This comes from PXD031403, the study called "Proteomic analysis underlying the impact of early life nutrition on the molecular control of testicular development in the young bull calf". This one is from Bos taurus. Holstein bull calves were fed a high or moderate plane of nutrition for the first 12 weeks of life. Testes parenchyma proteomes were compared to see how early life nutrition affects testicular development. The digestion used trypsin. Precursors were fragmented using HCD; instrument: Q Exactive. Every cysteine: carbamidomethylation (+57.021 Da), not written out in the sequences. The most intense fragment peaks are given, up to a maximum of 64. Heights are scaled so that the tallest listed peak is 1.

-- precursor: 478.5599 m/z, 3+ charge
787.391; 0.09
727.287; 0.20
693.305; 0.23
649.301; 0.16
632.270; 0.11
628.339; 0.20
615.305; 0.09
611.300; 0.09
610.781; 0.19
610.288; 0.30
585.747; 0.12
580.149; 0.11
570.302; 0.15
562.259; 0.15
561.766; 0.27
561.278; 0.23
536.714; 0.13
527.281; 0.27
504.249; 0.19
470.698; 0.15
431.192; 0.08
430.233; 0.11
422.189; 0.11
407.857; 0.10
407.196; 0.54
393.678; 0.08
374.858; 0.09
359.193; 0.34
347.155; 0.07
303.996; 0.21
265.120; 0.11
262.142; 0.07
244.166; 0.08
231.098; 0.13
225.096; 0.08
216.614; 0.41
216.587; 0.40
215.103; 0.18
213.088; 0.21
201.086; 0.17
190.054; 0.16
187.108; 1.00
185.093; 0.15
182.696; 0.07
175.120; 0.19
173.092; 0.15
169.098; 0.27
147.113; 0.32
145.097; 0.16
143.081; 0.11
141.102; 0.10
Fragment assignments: 147.113 [y1 +K], 262.142 [y2 +D], 359.193 [y3 +P], 430.233 [y4 +A], 527.281 [y5 +P], 504.249 [y9++], 561.766 [y10++ +D], 610.288 [y11++ +P], 407.196 [y11+++], 215.103 [b2 +DV], 187.108 [a2]
Peptide matches:
1) DVPDSQQHPAPDK | almost certain, 99%
Mods: none
Molecular formula: C60H92N18O23
Intensity explained: 37%
Bond coverage: 8 of 12
Organism: Bos taurus
Neutral mass: 1432.658 Da
Order taken from the database: D1-V2, S5-H8